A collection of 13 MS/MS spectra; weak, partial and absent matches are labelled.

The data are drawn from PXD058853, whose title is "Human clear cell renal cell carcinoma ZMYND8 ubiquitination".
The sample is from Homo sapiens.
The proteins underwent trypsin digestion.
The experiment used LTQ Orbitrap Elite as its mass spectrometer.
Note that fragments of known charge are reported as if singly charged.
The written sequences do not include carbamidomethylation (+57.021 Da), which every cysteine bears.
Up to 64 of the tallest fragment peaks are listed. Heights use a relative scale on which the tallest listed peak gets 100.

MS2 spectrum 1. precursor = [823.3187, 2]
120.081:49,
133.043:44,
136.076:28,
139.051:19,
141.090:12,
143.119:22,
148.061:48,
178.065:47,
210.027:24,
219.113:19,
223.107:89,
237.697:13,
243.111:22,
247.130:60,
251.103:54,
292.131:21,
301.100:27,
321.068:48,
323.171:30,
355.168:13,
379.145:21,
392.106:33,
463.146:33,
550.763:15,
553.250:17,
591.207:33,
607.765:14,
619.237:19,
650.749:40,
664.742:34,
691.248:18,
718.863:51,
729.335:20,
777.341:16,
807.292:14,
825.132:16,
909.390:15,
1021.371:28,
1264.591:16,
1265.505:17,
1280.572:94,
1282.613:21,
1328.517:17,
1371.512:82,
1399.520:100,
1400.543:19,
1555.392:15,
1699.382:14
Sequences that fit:
1. CCAADDKEACFAVE [0.99]
Calculated mass: 1644.6218 Da
Precursor error: +0.6 ppm
Neutral mass: 1644.623 Da
Stretches of unproven order: D5-A9
What each peak is: imm. F (120.081); a1 (133.043); y1 (148.061); y2 (247.130); b2 (321.068); internal ACF (379.145); b3 (392.106); b4 (463.146); b10++ (591.207); b11++ (664.742); b12-H2O++ (691.248); b9 (1021.371); a12 (1371.512); b12 (1399.520)

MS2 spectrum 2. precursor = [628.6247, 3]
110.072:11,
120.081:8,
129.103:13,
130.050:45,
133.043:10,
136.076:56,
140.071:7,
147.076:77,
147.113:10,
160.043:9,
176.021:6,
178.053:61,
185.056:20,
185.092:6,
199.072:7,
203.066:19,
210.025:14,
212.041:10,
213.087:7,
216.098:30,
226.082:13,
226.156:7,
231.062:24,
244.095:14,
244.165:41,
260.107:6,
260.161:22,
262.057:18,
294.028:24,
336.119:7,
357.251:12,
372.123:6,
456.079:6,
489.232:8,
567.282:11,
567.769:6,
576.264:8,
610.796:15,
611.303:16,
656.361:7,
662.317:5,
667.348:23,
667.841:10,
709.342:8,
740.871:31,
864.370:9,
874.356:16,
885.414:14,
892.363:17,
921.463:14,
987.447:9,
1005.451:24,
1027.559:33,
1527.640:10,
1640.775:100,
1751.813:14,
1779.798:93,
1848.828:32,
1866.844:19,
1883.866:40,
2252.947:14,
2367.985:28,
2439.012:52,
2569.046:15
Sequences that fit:
1. NECFLSHKDD(-h2o)SPDLPK [0.40]
2. NECFLSHKD(-h2o)DSPDLPK [0.40]
Neutral mass: 1882.852 Da
What each peak is (first sequence): imm. H (110.072); imm. F (120.081); y1-H2O (129.103); imm. C(cam) (133.043); y1 (147.113); a2 (216.098); b2-H2O (226.082); y2-H2O (226.156); b2 (244.095); y2 (244.165); y3 (357.251); y10++ (567.282); y11++ (610.796); y11++ M+1 (611.303); y6 (656.361); y12++ (667.348); y13++ (740.871); y15++ (885.414); b13 (1527.640); y14 (1640.775); y15-H2O (1751.813); precursor (1883.866)

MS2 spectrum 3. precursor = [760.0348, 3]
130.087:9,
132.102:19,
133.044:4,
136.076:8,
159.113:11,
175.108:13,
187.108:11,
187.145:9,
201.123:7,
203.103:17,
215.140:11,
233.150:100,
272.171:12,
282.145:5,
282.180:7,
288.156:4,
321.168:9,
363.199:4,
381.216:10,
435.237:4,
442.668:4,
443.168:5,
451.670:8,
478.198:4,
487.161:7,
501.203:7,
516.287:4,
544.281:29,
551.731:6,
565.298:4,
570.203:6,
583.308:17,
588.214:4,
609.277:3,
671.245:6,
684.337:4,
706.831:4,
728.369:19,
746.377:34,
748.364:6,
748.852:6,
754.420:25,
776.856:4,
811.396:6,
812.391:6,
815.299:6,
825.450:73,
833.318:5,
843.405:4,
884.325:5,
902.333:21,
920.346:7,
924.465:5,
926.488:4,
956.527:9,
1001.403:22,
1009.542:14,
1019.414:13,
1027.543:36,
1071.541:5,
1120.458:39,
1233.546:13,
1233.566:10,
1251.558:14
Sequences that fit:
1. TTPPSVYPLAPGCGDTTGSSVTL [0.90]
Calculated mass: 2277.0835 Da
Precursor error: -0.4 ppm
Neutral mass: 2277.083 Da
Stretches of unproven order: P3-V6, P8-A10, P11-V21
What each peak is: y1 (132.102); imm. C(cam) (133.044); imm. Y (136.076); internal SV-CO (159.113); a2 (175.108); internal SV (187.108); internal VT (201.123); b2 (203.103); y2-H2O (215.140); y2 (233.150); b3-H2O (282.145); internal PLA (282.180); internal SVT (288.156); internal PPSV (381.216); internal PGCGD (487.161); internal PPSVY (544.281); b6-H2O (565.298); b6 (583.308); b7-H2O (728.369); b7 (746.377); b10-H2O (1009.542); b10 (1027.543); y13-H2O (1233.546); y13 (1251.558)

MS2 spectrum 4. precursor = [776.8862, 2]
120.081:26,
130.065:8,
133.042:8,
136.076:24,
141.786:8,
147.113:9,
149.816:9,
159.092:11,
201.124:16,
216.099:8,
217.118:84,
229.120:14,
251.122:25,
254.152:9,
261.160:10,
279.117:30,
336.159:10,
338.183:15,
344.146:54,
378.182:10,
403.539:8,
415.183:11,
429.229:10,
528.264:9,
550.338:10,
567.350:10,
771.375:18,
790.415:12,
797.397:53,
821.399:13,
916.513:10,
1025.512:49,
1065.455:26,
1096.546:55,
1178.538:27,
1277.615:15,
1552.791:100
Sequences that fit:
1. IDDLADLSCLVYR [0.99]
Calculated mass: 1551.7603 Da
Precursor error: -1.6 ppm
Neutral mass: 1551.758 Da
Stretches of unproven order: I1-D2, D6-L7, S8-C9, L10-V11, Y12-R13
What each peak is: imm. C(cam) (133.042); imm. Y (136.076); a2 (201.124); b2 (229.120); y2 (338.183); b3 (344.146); internal DDLA (415.183); b5 (528.264); y4 (550.338); y6 (797.397); y8 (1025.512); y9 (1096.546)

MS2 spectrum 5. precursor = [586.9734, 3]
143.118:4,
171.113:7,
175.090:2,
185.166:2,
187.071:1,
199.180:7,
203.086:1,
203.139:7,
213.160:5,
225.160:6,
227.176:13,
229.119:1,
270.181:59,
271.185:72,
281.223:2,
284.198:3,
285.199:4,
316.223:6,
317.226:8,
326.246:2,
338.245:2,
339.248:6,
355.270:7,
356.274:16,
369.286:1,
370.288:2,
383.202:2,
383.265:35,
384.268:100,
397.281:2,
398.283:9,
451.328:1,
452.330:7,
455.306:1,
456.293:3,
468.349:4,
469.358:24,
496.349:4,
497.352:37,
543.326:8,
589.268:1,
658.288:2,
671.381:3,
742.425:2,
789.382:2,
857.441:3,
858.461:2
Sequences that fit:
1. MAASDISLLDAQSAPLR [0.90]
Calculated mass: 1757.8982 Da
Precursor error: +0.1 ppm
Neutral mass: 1757.898 Da
Stretches of unproven order: M1-A2, A3-I6, S7-L8, A14-R17
What each peak is: a2 (175.090); b2 (203.086); y4 (456.293); y5 (543.326); b6 (589.268); b7-H2O (658.288); y6 (671.381); y7 (742.425); b8 (789.382); y8 (857.441)

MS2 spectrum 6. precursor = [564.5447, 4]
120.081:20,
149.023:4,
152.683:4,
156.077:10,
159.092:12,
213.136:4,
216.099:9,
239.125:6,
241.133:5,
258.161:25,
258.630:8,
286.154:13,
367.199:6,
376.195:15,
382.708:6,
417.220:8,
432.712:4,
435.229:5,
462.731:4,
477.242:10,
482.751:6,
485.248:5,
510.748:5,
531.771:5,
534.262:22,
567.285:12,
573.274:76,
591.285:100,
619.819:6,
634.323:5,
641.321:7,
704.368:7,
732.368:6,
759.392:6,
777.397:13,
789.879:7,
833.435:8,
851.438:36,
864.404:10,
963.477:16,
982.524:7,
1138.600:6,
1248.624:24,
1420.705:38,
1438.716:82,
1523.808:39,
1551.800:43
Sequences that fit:
1. WVQEKPDHLFTGLIGGTSNR [0.90]
Calculated mass: 2254.1495 Da
Precursor error: +0.1 ppm
Neutral mass: 2254.150 Da
Stretches of unproven order: W1-V2, Q3-H8, F10-G12, S18-R20
What each peak is: imm. F (120.081); imm. W (159.092); internal GGT (216.099); y4++ (239.125); a2 (258.161); y5-H2O++ (258.630); b2 (286.154); y3 (376.195); y4 (477.242); b8++ (510.748); y5 (534.262); b9++ (567.285); y6-H2O (573.274); y6 (591.285); y7 (704.368); b12-H2O (1420.705); b12 (1438.716); a13 (1523.808); b13 (1551.800)

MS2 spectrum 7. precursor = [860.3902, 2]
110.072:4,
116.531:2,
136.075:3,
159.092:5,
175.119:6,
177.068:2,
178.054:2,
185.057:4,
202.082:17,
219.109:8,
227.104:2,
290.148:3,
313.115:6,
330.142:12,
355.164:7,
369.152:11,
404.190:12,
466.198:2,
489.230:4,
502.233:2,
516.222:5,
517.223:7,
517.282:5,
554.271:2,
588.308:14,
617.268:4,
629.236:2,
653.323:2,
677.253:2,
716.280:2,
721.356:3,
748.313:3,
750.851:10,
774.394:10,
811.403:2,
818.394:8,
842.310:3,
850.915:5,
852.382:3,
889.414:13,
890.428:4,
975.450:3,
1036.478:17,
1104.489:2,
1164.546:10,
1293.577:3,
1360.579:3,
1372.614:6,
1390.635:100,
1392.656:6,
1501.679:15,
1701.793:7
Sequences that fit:
1. SNQPEQFDWAINDR [0.99]
Calculated mass: 1718.7649 Da
Precursor error: +0.6 ppm
Neutral mass: 1718.766 Da
Stretches of unproven order: S1-N2
What each peak is: imm. W (159.092); y1 (175.119); b2-NH3 (185.057); b2 (202.082); internal PE (227.104); y2 (290.148); b3-NH3 (313.115); b3 (330.142); internal QPE (355.164); y3 (404.190); internal PEQF (502.233); y4 (517.282); y5 (588.308); y12-H2O++ (750.851); y6 (774.394); y7 (889.414); y8 (1036.478); y9 (1164.546); y10 (1293.577); y11-H2O (1372.614); y11 (1390.635); y12-NH3 (1501.679)

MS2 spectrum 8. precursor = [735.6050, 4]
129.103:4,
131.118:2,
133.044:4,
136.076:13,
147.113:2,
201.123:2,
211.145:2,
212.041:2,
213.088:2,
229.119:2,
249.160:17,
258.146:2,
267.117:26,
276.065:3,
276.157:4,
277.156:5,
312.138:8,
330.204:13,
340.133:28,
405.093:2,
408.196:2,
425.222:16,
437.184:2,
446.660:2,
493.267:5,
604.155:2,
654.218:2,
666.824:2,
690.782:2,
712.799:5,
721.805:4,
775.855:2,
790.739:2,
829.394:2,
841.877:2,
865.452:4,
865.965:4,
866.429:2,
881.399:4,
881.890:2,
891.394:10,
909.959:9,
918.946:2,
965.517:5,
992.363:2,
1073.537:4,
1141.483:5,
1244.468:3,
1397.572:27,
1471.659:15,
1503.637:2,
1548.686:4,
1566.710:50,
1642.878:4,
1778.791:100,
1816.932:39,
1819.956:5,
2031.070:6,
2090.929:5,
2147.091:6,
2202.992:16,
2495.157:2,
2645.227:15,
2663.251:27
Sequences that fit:
1. YICDNQDTISSKLKECCD(-h2o)KPLLEK [0.20]
2. YICDNQDTISSKLKE(-h2o)CCDKPLLEK [0.10]
Neutral mass: 2938.391 Da
What each peak is (first sequence): y1-H2O (129.103); imm. C(cam) (133.044); imm. Y (136.076); y1 (147.113); internal IS (201.123); internal PL (211.145); a2 (249.160); y2-H2O (258.146); internal CD (276.065); y2 (276.157); b2 (277.156); b3 (437.184); y14++ (865.452); y16++ (965.517); b8-H2O (992.363); y18++ (1073.537); y13 (1642.878); y15 (1816.932); y17 (2031.070); y22-H2O (2645.227); y22 (2663.251)

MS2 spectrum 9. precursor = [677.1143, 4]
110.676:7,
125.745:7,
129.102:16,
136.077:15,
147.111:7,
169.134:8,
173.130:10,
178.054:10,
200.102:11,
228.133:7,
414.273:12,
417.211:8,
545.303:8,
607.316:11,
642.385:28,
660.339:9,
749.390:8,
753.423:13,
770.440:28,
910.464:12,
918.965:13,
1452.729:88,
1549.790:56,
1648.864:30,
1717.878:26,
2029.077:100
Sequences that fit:
1. AQKPSQDTEKPLEPVSTVQVEPAVK [0.90]
Calculated mass: 2704.4283 Da
Precursor error: -0.1 ppm
Neutral mass: 2704.428 Da
Stretches of unproven order: A1-Q2, K3-E13, S16-T17, V20-E21, P22-V24
What each peak is: y1-H2O (129.102); y1 (147.111); b2 (200.102); internal VQ (228.133); y4 (414.273); y6 (642.385); y7-NH3 (753.423); y7 (770.440); b17-NH3++ (910.464); b17++ (918.965); b13 (1452.729); b14 (1549.790); b15 (1648.864); b16-H2O (1717.878)

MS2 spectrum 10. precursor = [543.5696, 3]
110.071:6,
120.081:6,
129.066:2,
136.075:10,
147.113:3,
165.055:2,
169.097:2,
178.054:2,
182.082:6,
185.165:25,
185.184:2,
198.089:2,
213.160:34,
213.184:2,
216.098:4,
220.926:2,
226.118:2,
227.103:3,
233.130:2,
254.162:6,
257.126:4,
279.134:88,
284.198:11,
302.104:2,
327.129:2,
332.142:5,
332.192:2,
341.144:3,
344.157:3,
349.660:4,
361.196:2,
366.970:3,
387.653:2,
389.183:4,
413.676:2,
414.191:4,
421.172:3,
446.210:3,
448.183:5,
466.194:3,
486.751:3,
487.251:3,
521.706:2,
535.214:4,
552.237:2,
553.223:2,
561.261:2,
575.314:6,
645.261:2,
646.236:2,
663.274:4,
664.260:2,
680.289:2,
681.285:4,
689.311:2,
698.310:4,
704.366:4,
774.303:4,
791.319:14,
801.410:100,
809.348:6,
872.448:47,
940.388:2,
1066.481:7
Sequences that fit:
1. QSSYSQQPYNNQGQ [0.85]
Calculated mass: 1627.6863 Da
Precursor error: +0.4 ppm
Neutral mass: 1627.687 Da
Stretches of unproven order: Q1-S2, S3-Y4, P8-Q14
What each peak is: y1-H2O (129.066); imm. Y (136.075); b2-H2O (198.089); b2 (216.098); b4-H2O (448.183); b4 (466.194); b5-H2O (535.214); b5 (553.223); b6-H2O (663.274); b6-NH3 (664.260); b6 (681.285); b7 (809.348)

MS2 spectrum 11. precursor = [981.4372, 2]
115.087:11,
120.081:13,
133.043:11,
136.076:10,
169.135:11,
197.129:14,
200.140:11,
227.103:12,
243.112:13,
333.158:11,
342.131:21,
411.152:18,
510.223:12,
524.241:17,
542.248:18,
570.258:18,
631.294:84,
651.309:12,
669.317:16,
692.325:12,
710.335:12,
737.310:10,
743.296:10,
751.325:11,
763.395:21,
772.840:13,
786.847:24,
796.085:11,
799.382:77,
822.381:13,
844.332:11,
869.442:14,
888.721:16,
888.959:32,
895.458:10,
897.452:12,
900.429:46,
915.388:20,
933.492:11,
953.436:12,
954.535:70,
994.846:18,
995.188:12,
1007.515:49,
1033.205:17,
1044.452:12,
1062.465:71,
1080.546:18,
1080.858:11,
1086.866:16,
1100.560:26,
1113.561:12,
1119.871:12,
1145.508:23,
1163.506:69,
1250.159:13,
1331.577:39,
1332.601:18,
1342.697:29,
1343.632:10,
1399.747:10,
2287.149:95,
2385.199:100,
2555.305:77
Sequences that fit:
1. HEEEAFTAFTPAPEDSLA [0.80]
Neutral mass: 1960.860 Da
What each peak is: imm. F (120.081); internal PED (342.131); internal PEDSL (542.248); y6 (631.294); b6 (743.296); y8 (799.382); b7 (844.332); y9 (900.429); b8 (915.388); b9-H2O (1044.452); b9 (1062.465); b10-H2O (1145.508); b10 (1163.506); b12 (1331.577)

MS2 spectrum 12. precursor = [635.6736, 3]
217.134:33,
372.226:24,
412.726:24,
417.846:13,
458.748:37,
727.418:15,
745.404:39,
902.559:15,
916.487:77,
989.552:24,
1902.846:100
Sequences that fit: none found
Neutral mass: 1903.999 Da

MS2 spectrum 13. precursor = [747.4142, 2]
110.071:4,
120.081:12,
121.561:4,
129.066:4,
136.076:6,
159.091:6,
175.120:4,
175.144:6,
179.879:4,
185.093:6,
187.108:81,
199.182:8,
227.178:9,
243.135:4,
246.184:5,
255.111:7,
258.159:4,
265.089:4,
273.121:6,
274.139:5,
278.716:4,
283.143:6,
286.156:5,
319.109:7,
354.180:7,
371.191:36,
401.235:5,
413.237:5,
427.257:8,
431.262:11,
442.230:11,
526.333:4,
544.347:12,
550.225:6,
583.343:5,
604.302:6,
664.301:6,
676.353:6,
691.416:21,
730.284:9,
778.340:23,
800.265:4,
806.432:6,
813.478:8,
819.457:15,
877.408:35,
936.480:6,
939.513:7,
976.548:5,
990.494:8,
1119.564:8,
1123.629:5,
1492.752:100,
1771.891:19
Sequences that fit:
1. ILEAVGLQDIAPSPA [0.99]
Calculated mass: 1492.8137 Da
Precursor error: +0.1 ppm
Neutral mass: 1492.814 Da
Stretches of unproven order: E3-A4, V5-G6, L7-D9, P14-A15
What each peak is: y2 (187.108); a2 (199.182); b2 (227.178); y3 (274.139); y4 (371.191); internal LEAV (413.237); b4 (427.257); y5 (442.230); b6 (583.343); b9 (939.513); b11 (1123.629)